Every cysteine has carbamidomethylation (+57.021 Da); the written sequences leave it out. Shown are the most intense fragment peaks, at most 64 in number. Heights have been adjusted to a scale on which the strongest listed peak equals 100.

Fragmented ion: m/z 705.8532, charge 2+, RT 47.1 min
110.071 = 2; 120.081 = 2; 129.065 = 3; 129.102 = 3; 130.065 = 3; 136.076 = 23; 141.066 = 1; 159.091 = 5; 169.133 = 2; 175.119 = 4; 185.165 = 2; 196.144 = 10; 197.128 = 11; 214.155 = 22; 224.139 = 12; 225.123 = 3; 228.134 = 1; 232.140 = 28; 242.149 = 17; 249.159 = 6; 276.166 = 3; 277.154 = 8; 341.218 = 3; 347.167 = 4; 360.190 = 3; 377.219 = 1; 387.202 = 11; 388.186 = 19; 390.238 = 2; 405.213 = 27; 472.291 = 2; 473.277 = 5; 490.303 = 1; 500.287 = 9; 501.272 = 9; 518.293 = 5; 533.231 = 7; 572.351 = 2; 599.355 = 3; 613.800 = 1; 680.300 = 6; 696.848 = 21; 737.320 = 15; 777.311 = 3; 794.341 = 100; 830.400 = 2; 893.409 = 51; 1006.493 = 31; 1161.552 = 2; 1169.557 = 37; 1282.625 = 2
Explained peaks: {"imm(F)": 120.081, "imm(Y)": 136.076, "y1": 175.119, "a2": 214.155, "b2-H2O": 224.139, "b2-NH3": 225.123, "y2": 232.140, "b2": 242.149, "int. LY-CO": 249.159, "int. LY": 277.154, "y3": 347.167, "a3": 377.219, "b3-H2O": 387.202, "b3-NH3": 388.186, "int. LYL": 390.238, "b3": 405.213, "a4": 490.303, "b4-H2O": 500.287, "b4-NH3": 501.272, "b4": 518.293, "y5": 533.231, "b5-H2O": 599.355, "y6": 680.300, "prec-H2O++": 696.848, "y7": 737.320, "y8-NH3": 777.311, "y8": 794.341, "y9": 893.409, "y10": 1006.493, "b11-H2O": 1161.552, "y11": 1169.557}
ID: QLYLVGGFGEDGR
Reliability: 99%
Formula: C63H95N17O20
Monoisotopic mass: 1409.6939 Da
Matched intensity: 89%
Protein: Kelch domain-containing protein 9 (KLHDC9, Q8NEP7)
Protein positions: 325-337
Neutral mass: 1409.692 Da
Order not shown by the fragments: Q1-L2, G9-E10

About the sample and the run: The biological material was derived from Homo sapiens. Dissociation method: HCD.